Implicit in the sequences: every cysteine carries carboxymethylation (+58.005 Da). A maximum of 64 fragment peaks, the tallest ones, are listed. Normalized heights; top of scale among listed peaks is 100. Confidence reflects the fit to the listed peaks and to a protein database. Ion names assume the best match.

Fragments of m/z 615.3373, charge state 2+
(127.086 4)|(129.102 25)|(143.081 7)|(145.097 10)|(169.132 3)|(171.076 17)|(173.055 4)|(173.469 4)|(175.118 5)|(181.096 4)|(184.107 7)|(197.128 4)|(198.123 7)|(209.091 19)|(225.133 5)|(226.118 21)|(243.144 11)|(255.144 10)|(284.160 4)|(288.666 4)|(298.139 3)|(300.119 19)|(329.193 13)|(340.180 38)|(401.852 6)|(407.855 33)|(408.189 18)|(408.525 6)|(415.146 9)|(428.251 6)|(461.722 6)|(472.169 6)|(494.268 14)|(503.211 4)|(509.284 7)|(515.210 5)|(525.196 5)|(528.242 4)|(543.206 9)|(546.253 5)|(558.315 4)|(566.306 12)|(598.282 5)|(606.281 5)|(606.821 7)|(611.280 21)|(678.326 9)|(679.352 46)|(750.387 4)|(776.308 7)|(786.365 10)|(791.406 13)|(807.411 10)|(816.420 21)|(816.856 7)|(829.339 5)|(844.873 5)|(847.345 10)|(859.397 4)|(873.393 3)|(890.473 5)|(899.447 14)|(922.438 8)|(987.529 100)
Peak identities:
y9 987.529
b2-17 226.118
y9^2 494.268
y7 791.406
b2 243.144
y6 678.326
p-17^2 606.821
b2-18 225.133
y1 175.118
y8 890.473
y10^2 558.315
Rank 1: NKPVICSAAIR
Confidence in the match: near certain, 99%
PTMs: only the fixed ones
Molecular formula: C52H92N16O16S
Mass error: +0.2 ppm
Intensity explained: 27%
Bond coverage: 6 of 10
Measured neutral mass: 1228.660 Da

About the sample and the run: Derived from Sus scrofa. The sample: material: vocal fold; treatment: decellularized. The proteins underwent trypsin digestion. Instrument = Orbitrap Fusion.